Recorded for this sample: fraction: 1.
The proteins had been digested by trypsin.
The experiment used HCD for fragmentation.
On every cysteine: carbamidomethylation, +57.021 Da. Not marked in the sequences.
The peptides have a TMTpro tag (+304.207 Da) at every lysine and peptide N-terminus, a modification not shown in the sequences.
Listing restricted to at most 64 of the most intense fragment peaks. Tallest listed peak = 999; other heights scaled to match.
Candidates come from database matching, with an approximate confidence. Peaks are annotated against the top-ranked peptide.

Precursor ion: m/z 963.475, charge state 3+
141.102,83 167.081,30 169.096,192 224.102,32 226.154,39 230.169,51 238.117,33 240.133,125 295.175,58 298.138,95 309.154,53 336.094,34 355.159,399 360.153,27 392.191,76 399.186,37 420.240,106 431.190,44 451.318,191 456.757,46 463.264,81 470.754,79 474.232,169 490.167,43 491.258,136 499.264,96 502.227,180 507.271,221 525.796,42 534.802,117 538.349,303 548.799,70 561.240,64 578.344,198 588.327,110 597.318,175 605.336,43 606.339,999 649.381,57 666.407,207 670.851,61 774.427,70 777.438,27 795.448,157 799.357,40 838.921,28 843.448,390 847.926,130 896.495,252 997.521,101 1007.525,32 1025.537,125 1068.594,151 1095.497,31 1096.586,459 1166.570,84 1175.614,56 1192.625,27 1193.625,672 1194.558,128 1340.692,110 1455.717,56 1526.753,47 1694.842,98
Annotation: 451.318 y1 +K | 538.349 y2 +S | 666.407 y3 +Q | 795.448 y4 +E | 896.495 y5 +T | 1025.537 y6 +E | 1193.625 y8 +PA | 597.318 y8++ | 1340.692 y9 +F | 670.851 y9++ | 1455.717 y10 +D | 1526.753 y11 +A | 1694.842 y13 +PA | 847.926 y13++ | 420.240 b1 +D | 507.271 b2 +S | 606.339 b3 +V | 774.427 b5 +PA | 1095.497 b8 +S[Phospho]PG | 1194.558 b9 +V | 649.381 y3-NH3 | 777.438 y4-H2O | 1007.525 y6-H2O | 1175.614 y8-H2O | 838.921 y13-H2O++ | 588.327 b3-H2O | 843.448 b6-H3PO4 | 997.521 b8-H3PO4 | 578.344 a3 | 1166.570 a9 | 141.102 internal PA-CO | 169.096 internal PA | 240.133 internal PAA | 298.138 internal PAE | 336.094 internal PAS[Phospho] | 355.159 internal PAAD | 360.153 internal DFP | 399.186 internal PAET | 431.190 internal ADFP | 490.167 internal PAS[Phospho]PG | 502.227 internal PAADF
Proposed peptide: DSVPAS[Phospho]PGVPAADFPAETEQSK
Confidence in the match: near certain, 99%
Mods: phosphorylation on S6
Formula: C111[13C]14H197N26[15N]4O45P
Calculated mass: 2887.4138 Da
Intensity explained: 77%
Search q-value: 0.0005